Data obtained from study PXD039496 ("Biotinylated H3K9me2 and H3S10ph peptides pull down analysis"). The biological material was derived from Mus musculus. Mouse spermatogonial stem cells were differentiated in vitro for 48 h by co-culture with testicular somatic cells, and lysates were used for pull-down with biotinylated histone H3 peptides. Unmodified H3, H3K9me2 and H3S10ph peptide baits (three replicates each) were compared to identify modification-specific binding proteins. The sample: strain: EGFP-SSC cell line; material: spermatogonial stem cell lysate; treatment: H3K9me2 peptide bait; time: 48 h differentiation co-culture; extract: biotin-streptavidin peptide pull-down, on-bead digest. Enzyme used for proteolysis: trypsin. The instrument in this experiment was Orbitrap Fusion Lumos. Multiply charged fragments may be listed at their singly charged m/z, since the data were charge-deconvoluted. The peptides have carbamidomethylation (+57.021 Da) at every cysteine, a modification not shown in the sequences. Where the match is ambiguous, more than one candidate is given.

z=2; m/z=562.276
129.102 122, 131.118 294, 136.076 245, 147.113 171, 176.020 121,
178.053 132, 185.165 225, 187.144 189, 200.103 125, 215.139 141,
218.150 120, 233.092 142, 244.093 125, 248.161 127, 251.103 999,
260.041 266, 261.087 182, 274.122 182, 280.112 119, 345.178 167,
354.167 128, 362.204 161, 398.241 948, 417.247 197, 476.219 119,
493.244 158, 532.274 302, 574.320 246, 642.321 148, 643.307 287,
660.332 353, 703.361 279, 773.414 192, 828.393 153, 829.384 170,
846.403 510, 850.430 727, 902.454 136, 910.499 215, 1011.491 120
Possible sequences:
  LCFEAQEVK | very high, 99%
Molecular formula: C49H78N12O16S
Matched intensity: 18%
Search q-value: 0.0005
Organism: Mus musculus
Observed mass: 1122.537 Da
Residues the ladder does not order: L1-C2, A5-V8
Fragment matches: 129.102: y1-H2O, 147.113: y1, 274.122: b2, 574.320: y5, 703.361: y6, 850.430: y7